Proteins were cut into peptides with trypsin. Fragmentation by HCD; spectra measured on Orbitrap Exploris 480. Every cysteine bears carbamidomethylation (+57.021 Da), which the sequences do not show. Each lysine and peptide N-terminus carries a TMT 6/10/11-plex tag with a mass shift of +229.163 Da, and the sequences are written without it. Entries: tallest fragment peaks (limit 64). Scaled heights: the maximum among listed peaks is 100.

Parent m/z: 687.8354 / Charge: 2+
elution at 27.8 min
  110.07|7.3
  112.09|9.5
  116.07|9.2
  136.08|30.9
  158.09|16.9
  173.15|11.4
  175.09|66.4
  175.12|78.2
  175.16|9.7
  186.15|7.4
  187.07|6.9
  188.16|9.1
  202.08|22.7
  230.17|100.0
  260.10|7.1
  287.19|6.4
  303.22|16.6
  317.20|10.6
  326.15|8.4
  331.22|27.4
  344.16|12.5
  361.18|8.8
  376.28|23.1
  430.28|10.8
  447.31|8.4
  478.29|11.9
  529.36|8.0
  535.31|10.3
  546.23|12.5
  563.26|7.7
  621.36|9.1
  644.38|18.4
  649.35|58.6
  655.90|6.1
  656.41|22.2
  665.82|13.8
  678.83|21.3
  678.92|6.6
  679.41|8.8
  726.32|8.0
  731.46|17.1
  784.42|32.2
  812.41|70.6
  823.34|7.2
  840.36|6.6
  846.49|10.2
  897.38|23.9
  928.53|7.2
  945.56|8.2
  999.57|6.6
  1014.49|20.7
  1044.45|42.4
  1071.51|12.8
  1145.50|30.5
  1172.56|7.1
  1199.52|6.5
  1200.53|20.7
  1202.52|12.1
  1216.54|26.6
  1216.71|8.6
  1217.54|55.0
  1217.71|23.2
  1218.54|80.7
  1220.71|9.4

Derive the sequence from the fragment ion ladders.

Converting the precursor at m/z 687.8354 (2+) to neutral mass gives 1373.656 Da.

The y series goes from the C-terminus, and its starting value is water plus a proton (19.018):
y1 175.12: +156.10 = R
y? 361.18: +186.06 = perhaps W, or A + D, or E + G (order unknown)
y? 563.26: +202.08 = perhaps A + M, or T + T (order unknown)
y? 726.32: +163.06 = Y
y? 840.36: +114.04 = N
y? 897.38: +57.02 = G
y? 1044.45: +147.07 = F
From the last y ion to the intact peptide (MH+): 330.21 = T with the terminal +229.16

Reading the b ions from the N-terminus, with a proton (1.007) as the start:
b1 331.22: +330.21 = T with the terminal +229.16
b2 478.29: +147.07 = F
b3 535.31: +57.02 = G
b4 649.35: +114.04 = N
b5 812.41: +163.06 = Y
b? 1014.49: +202.08 = perhaps A + M, or T + T (order unknown)
b? 1071.51: +57.02 = G
Final b -> MH+ less water: 285.14 = perhaps E + R, or V + W (order unknown)

From b 1071.51, y 175.12 and the neutral mass: 129.04 = E

The steps fix TFGNY(202.08 Da)GER, where a mass stands for residues that they leave open.

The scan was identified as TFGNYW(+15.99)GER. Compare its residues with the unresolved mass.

Gap 202.08 -> W(+15.99) (202.074)
Its calculated mass is 1373.657 Da, and the precursor gives 1373.656.

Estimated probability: 90%
Assignments: 112.09 [imm. R-NH3], 136.08 [imm. Y], 158.09 [y1-NH3], 175.12 [y1], 187.07 [internal GE], 230.17 [cleaved tag], 260.10 [internal W(+15.99)G], 303.22 [a1], 331.22 [b1], 344.16 [y3-NH3], 361.18 [y3], 478.29 [b2], 535.31 [b3], 546.23 [y4-NH3], 563.26 [y4], 621.36 [a4], 649.35 [b4], 678.83 [p-H2O^2], 726.32 [y5], 784.42 [a5], 812.41 [b5], 823.34 [y6-NH3], 840.36 [y6], 897.38 [y7], 1014.49 [b6], 1044.45 [y8], 1071.51 [b7]